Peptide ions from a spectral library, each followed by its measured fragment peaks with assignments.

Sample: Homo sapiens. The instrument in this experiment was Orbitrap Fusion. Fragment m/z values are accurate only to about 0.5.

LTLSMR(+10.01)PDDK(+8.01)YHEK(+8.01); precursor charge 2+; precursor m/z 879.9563
155.10:10 <y1>
185.05:12
187.10:12 <a2>
197.14:8 <b2-18>
215.11:21 <b2>
216.17:6
226.14:8
243.12:7
244.14:12
248.11:12
252.20:7
266.13:29 <y2-18>
267.09:24
282.18:10
284.14:23 <y2>
285.16:17
300.17:13 <a3>
301.07:8
386.18:12
395.24:11
396.26:6
413.24:7
421.30:42 <y3>
429.19:6
430.18:9
552.08:8
566.16:9
584.23:19 <y4>
660.63:12
661.29:10
672.53:8
682.28:8
683.95:7
695.98:7
702.43:9 <y5-18>
705.93:8
712.33:17 <b6>
715.00:11
716.18:6
720.44:30 <y5>
721.47:13 <y5 13C>
723.66:9
724.57:53
725.34:6
729.36:9
738.50:63 <b12^2>
739.43:7
747.02:7
757.47:6
758.60:14
773.50:10
780.04:8
789.10:25
793.76:6
794.38:9
802.74:40
803.41:33
804.31:7
812.11:52
813.17:7
814.29:8
815.18:13
835.43:17 <y6>
836.43:7 <y6 13C>
848.55:17
850.46:10
853.54:6
857.77:13
861.75:22
862.48:29
864.56:15
865.37:12
870.78:100 <precursor-18^2>
871.50:81
882.03:10
891.65:6
909.47:37
910.46:12
912.44:7
924.51:35 <b8>
925.48:15 <b8 13C>
1039.56:59 <b9>
1040.53:29 <b9 13C>
1047.52:11 <y8>
1057.60:12
1079.61:6
1094.37:8
1157.52:10 <b10-18>
1175.62:18 <b10>
1176.55:10 <b10 13C>
1310.64:20
1311.61:13
1320.63:15 <b11-18>
1321.71:11 <b11-18 13C>
1338.69:25 <b11>
1339.71:19 <b11 13C>
1345.64:13
1374.64:6
1447.85:9
1475.66:13 <b12>
P(correct): 99%

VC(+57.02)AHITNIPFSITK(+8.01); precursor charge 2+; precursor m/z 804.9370
136.06:10
137.12:19 <y1-18>
155.08:16 <y1>
169.05:6
175.05:6
181.05:5
183.15:5
185.08:10
187.07:5
199.12:5
200.09:7
201.08:7
203.08:5
209.13:8
215.12:9
217.10:5
219.02:7
223.11:5
226.06:10
238.09:6 <y2-18>
240.09:6
243.11:7
245.09:8
251.15:7
252.12:6
256.12:16 <y2>
260.04:5 <b2>
269.12:5
283.08:7
284.12:9
302.12:6
314.14:14
322.22:5
332.23:8
337.19:7
339.09:5
355.11:14
365.20:8
369.10:9 <y3>
373.16:8
397.14:8
399.17:5
426.24:6
427.21:10
428.20:5
436.28:6
440.21:14 <a4>
441.21:7
454.27:9
456.32:9 <y4>
468.15:27 <b4>
472.24:7
486.30:7
493.33:24
504.15:13
522.21:7
525.24:6
532.25:5
553.25:9 <a5>
581.26:13 <b5>
620.81:6
627.89:10
650.32:6
662.57:9
664.31:5 <b6-18>
668.36:5
682.38:9 <b6 or y6-18>
694.29:13
695.33:7
700.45:28 <y6>
701.35:7 <y6 13C>
711.38:6
778.24:6 <b7-18>
779.30:6 <b7-17>
782.41:8
793.34:8
796.40:15
810.38:5
892.41:5 <b8-17>
909.41:31 <b8>
910.47:20
922.46:5
976.43:5
989.43:6 <b9-17>
992.37:6
993.50:6
1006.52:12 <b9>
1007.48:100
1008.58:10
1017.52:19
1028.55:21 <y9>
1029.49:11 <y9 13C>
1063.58:5
1106.53:15
1141.58:12 <y10>
1142.61:6 <y10 13C>
1219.56:6
1223.51:5 <b11-17>
1227.72:5
1278.61:5 <y11>
P(correct): 99%

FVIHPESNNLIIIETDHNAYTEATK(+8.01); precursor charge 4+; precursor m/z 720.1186
159.06:16
184.03:18
185.09:28
195.01:15
199.15:42
200.14:10
201.19:13
212.10:23
215.11:12
219.17:24 <a2>
227.15:37
228.17:13
229.07:42 <b2-18 or y4^2>
235.07:10
243.05:15
247.13:12 <b2>
252.08:10
256.17:22 <y2>
279.12:12
296.14:45
297.11:15
298.11:12
299.06:17
313.11:14
316.12:12
324.11:49
325.19:15
327.17:24 <y3>
328.17:10
348.13:10
355.07:12
356.09:20
373.15:11
461.23:13
469.20:17
497.36:32 <b4>
498.29:10 <b4 13C>
505.89:11
511.38:21
519.86:23 <b9^2>
520.89:14
521.92:14 <y9^2>
542.27:15
557.26:14 <y5>
562.43:11
566.45:10
590.23:12
591.19:9
610.58:11
630.03:23 <y11^2>
685.41:21
694.50:32 <y12^2>
695.45:13
711.23:12
723.35:11 <b6>
742.34:14
750.99:50 <y13^2>
752.00:18
791.45:11 <y7>
792.38:16 <b7-18>
793.42:10 <b7-18 13C>
807.56:48 <y14^2>
808.43:18
809.37:12
810.41:10
864.10:31 <y15^2>
866.41:29
867.42:25
871.35:10
905.47:22 <y8>
906.40:16
924.46:30 <b8>
925.46:19 <b8 13C>
953.44:74
954.45:68
955.41:15
1018.48:10
1021.46:12 <b9-17>
1038.48:76 <b9>
1039.44:59 <b9 13C>
1040.45:19
1042.48:16 <y9>
1043.44:10 <y9 13C>
1066.49:19
1067.46:14
1115.52:84
1116.52:100
1117.51:36
1123.50:49
1124.54:55
1125.51:19
1151.54:32 <b10>
1152.52:21 <b10 13C>
1153.57:10
1157.44:14 <y10>
1210.52:43
1211.52:45 <b21^2>
1212.51:17
1258.46:13 <y11>
1387.56:13 <y12>
P(correct): 99%

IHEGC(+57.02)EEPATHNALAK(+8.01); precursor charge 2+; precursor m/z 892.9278
155.11:11 <y1>
165.98:35
187.12:10
211.21:9
215.07:14
223.16:20 <a2>
226.06:12 <y2>
229.08:9
234.15:46
243.12:17
251.08:100 <b2>
252.04:24
267.11:15
268.21:12
308.72:12
339.18:11 <y3>
358.11:31
359.11:11
380.15:52 <b3>
410.22:18 <y4>
437.19:11 <b4>
478.36:24
524.30:14 <y5>
525.34:9
534.25:10
597.24:9 <b5>
622.44:16
631.45:12
632.39:14
661.28:23 <y6>
667.32:25
681.99:11
682.88:9
688.42:40 <b12^2>
696.54:15
705.44:18
709.99:17
714.88:23
723.99:43 <b13^2>
724.84:10
726.30:20 <b6>
740.06:15
742.21:17
759.03:27
760.07:16
761.04:12
762.29:18 <y7>
766.53:12
767.69:10
768.64:10
774.17:13
776.43:9
780.39:14
783.64:14
796.60:9
797.42:17
802.32:11
807.10:11
816.01:16
818.32:10
827.38:11 <a7 or y15-18^2>
828.35:11
836.55:64 <y15^2>
837.57:12
842.51:18
843.63:10
850.72:9
855.31:24 <b7>
856.26:14 <b7 13C>
858.10:11
860.56:25
861.42:43
867.49:10
868.51:10
869.29:9
874.14:78
875.20:89
876.25:16
877.13:13
884.02:19 <precursor-18^2>
909.54:22
910.45:28
930.51:68 <y9>
931.42:22 <y9 13C>
1023.43:15 <b9>
1059.60:15 <y10>
1125.42:9
1188.48:17 <y11>
1196.54:9
1263.37:15
1264.37:27
1265.38:17
1270.45:12
1405.55:34 <y13>
1406.60:25 <y13 13C>
1516.55:12
1517.57:10
1518.59:9
1534.65:53 <y14>
1535.62:24 <y14 13C>
P(correct): 99%

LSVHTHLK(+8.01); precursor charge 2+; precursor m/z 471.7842
101.11:9
102.05:16
104.07:7
110.09:67 <imm H>
111.07:7
115.10:6
120.14:15
129.09:34
130.04:12
136.05:31
137.09:100 <y1-18>
141.06:7
143.08:8
147.11:11
155.09:35 <y1>
159.08:15
167.08:9
169.08:13
173.15:11 <a2>
175.13:9
181.04:10
182.04:6
183.06:6
184.09:6
185.09:21
195.07:9
199.17:6
201.09:10 <b2>
209.14:17
212.11:6
217.10:7
223.14:7
226.13:14
227.09:7
229.11:6
233.11:6
237.12:6
239.12:12
244.10:19
246.05:16
248.09:8
249.20:6
251.08:10 <y2-17>
252.14:6
265.13:6
266.11:11
268.19:10 <y2>
269.17:6
282.99:7
284.07:7
291.21:6
301.14:7
313.16:10
314.01:7
320.17:6
322.26:20 <y5^2>
324.22:7
338.22:8
352.12:8
358.18:11
363.13:7
370.34:6
371.36:7
372.26:6
377.17:7
379.36:6
388.40:6
395.15:7
396.20:9
405.21:16 <y3>
406.19:6
409.08:7
415.22:12 <y7^2>
432.25:6
456.17:6
459.23:6
460.21:6
468.31:8
486.26:6
489.34:8
494.30:6
504.27:6
506.29:14 <y4>
507.22:7
516.26:6
544.26:6
562.21:7
583.27:7
601.32:31
602.32:11
614.31:7
624.41:7
625.33:7
643.34:13 <y5>
644.32:7 <y5 13C>
675.32:9 <b6>
676.35:6
682.37:7
742.49:8 <y6>
829.39:6 <y7>
P(correct): 99%